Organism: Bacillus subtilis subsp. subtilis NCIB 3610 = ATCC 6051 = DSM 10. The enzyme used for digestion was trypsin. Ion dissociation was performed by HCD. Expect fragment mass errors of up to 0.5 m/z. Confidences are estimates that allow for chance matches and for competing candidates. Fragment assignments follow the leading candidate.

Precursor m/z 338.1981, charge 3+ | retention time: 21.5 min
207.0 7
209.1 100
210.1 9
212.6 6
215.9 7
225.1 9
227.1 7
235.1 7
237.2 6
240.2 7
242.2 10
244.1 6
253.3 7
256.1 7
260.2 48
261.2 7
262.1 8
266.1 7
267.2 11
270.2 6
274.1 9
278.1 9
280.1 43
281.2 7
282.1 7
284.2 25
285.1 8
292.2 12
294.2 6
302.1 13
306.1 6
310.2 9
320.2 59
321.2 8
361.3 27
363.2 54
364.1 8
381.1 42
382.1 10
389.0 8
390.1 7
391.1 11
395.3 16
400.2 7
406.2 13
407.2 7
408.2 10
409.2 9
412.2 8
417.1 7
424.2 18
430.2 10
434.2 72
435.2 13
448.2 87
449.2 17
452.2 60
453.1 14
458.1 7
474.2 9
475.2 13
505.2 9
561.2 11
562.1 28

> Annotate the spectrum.
- y(2), 260.2
- y(3), 361.3
- y(4), 448.2
- b(2), 209.1
- b(3), 280.1
- b(4), 381.1
- b(5), 452.2
- y(2)-H2O, 242.2
- b(3)-H2O, 262.1
- b(9)^2+ or b(5)-H2O, 434.2
- b(4) M+1, 382.1
- y(4) M+1, 449.2
- b(5) M+1, 453.1

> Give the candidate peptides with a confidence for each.
1) AHATALSTIK [secure]

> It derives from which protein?
Glucose-6-phosphate 3-dehydrogenase (ntdC, O07564), residues 15 to 24.

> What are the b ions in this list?
b2, b3, b4 and b5.

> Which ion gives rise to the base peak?
The peak at m/z 209.1 belongs to b(2), i.e. the first 2 residues (AH), charge 1+.

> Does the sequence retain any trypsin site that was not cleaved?
No.